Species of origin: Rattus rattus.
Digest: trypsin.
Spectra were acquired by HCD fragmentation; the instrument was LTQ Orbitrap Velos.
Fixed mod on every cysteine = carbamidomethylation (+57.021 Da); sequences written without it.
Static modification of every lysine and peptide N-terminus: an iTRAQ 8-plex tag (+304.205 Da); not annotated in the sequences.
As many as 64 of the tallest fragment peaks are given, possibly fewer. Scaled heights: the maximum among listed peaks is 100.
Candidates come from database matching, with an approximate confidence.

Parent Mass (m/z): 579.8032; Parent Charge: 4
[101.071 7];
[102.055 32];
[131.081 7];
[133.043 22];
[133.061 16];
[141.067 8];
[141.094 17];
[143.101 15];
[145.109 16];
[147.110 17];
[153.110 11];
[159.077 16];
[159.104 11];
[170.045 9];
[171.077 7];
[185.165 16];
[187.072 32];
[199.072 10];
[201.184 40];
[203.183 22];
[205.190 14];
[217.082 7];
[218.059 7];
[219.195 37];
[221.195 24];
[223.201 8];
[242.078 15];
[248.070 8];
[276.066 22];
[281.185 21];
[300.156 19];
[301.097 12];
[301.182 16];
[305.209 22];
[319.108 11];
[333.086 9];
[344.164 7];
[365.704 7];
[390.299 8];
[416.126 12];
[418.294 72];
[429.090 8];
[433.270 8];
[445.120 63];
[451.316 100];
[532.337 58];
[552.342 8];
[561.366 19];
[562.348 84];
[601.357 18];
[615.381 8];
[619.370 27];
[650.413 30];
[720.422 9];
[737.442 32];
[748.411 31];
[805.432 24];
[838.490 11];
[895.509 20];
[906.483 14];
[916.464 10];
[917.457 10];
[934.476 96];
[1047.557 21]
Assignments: y1+ +K 451.316; y3+ +AQ 650.413; y4+ +S 737.442; y5+ +T 838.490; y6+ +G 895.509; b1+ +L 418.294; b2+ +N 532.337; b3+ +S 619.370; b4+ +E 748.411; b5+ +G 805.432; b6+ +E 934.476; b7+ +L 1047.557; y2-H2O+ 561.366; y2-NH3+ 562.348; y4-NH3+ 720.422; b3-H2O+ 601.357; b6-H2O+ 916.464; a1+ 390.299; a6+ 906.483; GT-CO internal 131.081; GT-H2O internal 141.067; GT internal 159.077; EG internal 187.072; SE-H2O internal 199.072; SE internal 217.082; CG internal 218.059; DC-CO internal 248.070; DC internal 276.066; GEL internal 300.156; CGT-H2O internal 301.097; CGT internal 319.108; DCG internal 333.086; imm. Q 101.071; imm. E 102.055; imm. C(cam) 133.043; whole tag 305.209; b6-H2O+ isotope 917.457
Best match: LNSEGELVDCGTSAQK
Posterior probability: 99%
Calculated mass: 2315.1888 Da; Precursor mass error: -2.2 ppm; Explained intensity: 68%; Bond coverage: 12 of 15; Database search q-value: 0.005; Measured neutral mass: 2315.184 Da